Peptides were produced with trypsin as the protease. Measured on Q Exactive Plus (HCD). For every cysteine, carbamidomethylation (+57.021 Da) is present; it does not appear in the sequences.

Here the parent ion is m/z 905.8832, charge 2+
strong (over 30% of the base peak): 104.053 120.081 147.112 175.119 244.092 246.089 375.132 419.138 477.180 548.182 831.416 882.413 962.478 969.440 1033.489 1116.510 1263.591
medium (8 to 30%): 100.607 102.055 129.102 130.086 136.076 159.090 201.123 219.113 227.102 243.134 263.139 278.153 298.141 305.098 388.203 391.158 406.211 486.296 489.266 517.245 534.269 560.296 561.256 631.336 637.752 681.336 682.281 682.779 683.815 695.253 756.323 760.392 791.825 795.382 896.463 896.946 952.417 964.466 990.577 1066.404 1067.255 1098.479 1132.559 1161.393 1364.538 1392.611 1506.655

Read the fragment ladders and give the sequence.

Precursor record: m/z 905.8832 | charge 2+ | neutral mass 1809.752 Da.

y-ion series, C-terminus onward, starting at 19.018 (water plus a proton):
y1 147.112: +128.094 = K
y2 278.153: +131.041 = M
y3 406.211: +128.058 = Q
y4 534.269: +128.058 = Q
y5 681.336: +147.067 = F
y6 795.382: +114.046 = N
y7 882.413: +87.031 = S
y8 969.440: +87.027 = S
y9 1116.510: +147.070 = F
y10 1263.591: +147.081 = F
Delta (MH+ - last y): 547.17 = an open gap

b series, read from the N-terminus, beginning at a proton (1.007):
b? 305.098: +304.091 = an open gap
b? 419.138: +114.040 = N
b? 548.182: +129.044 = E
b? 695.253: +147.071 = F

Partial sequence: [gap 304.091]NEFFSSNFQQMK.

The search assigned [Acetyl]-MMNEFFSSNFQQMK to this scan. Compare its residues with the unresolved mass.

- [Acetyl]-MM: calculated 304.092, observed 304.091
Peptide mass: 1809.752 Da (calculated).

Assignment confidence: 0.99
Identified fragments:
m/z 102.06: E immonium
m/z 104.05: M immonium
m/z 120.08: F immonium
m/z 129.10: y1-H2O
m/z 130.09: y1-NH3
m/z 147.11: y1
m/z 244.09: int. NE
m/z 246.09: int. MN
m/z 278.15: y2
m/z 305.10: b2
m/z 375.13: int. MNE
m/z 388.20: y3-H2O
m/z 391.16: int. NEF
m/z 406.21: y3
m/z 419.14: b3
m/z 517.25: y4-NH3
m/z 534.27: y4
m/z 548.18: b4
m/z 681.34: y5
m/z 695.25: b5
m/z 795.38: y6
m/z 882.41: y7
m/z 952.42: y8-NH3
m/z 969.44: y8
m/z 1116.51: y9
m/z 1263.59: y10
m/z 1392.61: y11
m/z 1506.66: y12